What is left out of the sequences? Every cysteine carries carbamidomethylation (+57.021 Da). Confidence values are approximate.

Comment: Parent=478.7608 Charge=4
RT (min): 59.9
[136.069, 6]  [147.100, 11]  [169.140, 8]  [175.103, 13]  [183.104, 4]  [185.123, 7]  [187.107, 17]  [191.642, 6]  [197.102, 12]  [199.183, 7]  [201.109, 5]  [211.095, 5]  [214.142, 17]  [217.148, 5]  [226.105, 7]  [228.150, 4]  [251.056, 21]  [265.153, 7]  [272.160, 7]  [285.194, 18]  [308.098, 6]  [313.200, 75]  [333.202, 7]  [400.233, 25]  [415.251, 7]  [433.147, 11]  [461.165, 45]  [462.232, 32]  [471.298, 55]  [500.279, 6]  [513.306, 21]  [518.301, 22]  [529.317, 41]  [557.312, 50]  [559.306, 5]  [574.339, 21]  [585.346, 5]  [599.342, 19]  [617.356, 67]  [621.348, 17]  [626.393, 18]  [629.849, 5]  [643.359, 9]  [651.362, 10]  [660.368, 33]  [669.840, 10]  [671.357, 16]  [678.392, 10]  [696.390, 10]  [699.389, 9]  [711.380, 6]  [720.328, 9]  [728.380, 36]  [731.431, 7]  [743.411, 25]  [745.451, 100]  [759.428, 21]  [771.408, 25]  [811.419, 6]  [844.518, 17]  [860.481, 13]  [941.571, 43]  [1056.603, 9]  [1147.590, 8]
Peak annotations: y7 at 745.451 | b3 at 313.200 | y6 at 617.356 | y9 2+ at 471.298 | b5 at 557.312 | y9 at 941.571 | a5 at 529.317 | b7 at 728.380 | y6-H2O at 599.342 | internal VS at 187.107 | y12 2+ at 621.348 | y8 at 844.518 | b6 at 671.357 | b2-NH3 at 197.102 | y13-NH3 2+ at 669.840 | y10 at 1056.603 | a6 at 643.359 | y5-NH3 2+ at 272.160 | y4-NH3 at 415.251
Candidate peptides: {"GRVPFNGQDPVKGQVSVK": "99%"}
PTMs: none
Calculated monoisotopic mass: 1911.0326 Da
Intensity explained: 52%
Bond coverage: 9 of 17
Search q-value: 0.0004
Precursor neutral mass: 1911.014 Da

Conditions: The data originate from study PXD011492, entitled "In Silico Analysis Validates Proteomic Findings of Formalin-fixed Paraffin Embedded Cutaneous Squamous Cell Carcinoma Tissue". This one is from Homo sapiens. Sample details: material: skin tissue, formalin-fixed paraffin-embedded, laser-capture microdissected; clinical group: cutaneous squamous cell carcinoma tumor. The digest was prepared with trypsin. Mass spectrometer: LTQ Orbitrap.